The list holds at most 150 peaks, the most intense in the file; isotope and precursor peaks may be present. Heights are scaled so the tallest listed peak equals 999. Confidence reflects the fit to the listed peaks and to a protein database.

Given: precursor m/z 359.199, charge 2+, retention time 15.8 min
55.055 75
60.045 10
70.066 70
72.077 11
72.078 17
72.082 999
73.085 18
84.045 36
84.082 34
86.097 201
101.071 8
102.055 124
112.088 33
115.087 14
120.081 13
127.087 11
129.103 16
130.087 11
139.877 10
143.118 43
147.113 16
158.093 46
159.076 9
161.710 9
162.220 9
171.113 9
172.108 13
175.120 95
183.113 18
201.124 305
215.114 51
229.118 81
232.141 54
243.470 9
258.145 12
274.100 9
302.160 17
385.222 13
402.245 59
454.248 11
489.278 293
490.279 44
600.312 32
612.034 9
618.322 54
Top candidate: VESGLGR
Confidence: 99%
Neutral mass: 716.383 Da
Order taken from the database: G4-L5
Assigned peaks: 60.045 Imm-S | 72.082 Imm-V | 73.085 Imm-V isotope | 84.045 Imm-E-18 | 86.097 Imm-L/I | 102.055 Imm-E | 112.088 Imm-R-17 | 143.118 internal GL-28 | 158.093 y1-17 | 171.113 internal GL | 175.120 y1 | 201.124 a2 | 215.114 y2-17 | 229.118 b2 | 232.141 y2 | 258.145 internal SGL | 385.222 y4-17 | 402.245 y4 | 489.278 y5 | 490.279 y5 isotope | 600.312 y6-18 | 618.322 y6

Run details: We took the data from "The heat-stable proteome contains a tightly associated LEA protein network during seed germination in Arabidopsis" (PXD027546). Sample: Arabidopsis thaliana. Recorded for this sample: strain: Col-0; genotype: wild type; extract: heat-stable protein fraction. Proteolysis was carried out with trypsin. Data were collected with HCD fragmentation on Q Exactive HF.